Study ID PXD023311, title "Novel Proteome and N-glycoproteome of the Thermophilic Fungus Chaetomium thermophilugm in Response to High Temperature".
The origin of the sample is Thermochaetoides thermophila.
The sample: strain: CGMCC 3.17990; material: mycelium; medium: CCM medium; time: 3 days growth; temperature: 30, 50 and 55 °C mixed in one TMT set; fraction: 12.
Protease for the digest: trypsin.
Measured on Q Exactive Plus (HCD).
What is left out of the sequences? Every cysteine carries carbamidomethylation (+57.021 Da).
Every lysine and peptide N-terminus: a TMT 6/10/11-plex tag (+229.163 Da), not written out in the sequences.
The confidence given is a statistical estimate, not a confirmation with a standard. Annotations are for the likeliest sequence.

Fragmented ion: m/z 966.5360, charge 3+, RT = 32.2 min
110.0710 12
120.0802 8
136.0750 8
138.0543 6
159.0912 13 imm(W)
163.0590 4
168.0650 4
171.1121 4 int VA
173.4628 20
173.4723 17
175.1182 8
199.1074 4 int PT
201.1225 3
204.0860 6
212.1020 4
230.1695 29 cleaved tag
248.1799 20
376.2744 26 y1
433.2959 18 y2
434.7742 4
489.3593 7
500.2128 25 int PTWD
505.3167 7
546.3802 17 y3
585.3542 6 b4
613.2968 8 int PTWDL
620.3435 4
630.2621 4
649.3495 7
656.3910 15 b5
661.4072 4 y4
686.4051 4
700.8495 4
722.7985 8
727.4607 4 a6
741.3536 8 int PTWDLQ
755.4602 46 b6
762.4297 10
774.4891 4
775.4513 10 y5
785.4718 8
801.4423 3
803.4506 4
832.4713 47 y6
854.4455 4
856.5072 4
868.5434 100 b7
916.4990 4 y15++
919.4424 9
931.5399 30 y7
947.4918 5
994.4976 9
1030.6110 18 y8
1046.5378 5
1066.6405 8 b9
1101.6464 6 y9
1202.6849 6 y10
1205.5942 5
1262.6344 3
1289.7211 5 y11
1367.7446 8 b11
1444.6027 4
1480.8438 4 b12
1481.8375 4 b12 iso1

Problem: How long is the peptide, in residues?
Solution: A total of 24 residues.

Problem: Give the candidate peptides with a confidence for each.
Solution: AGQVAVIPTWDLQSTAVVGNDLGK - high

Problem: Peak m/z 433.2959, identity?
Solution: At m/z 433.2959: y2, corresponding to the last 2 residues (GK), charge 1+.

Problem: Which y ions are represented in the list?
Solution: y1, y2, y3, y4, y5, y6, y7, y8, y9, y10, y11 and y15.

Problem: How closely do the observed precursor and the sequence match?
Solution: Compared with the calculated m/z (966.5427), the error amounts to -7.0 ppm.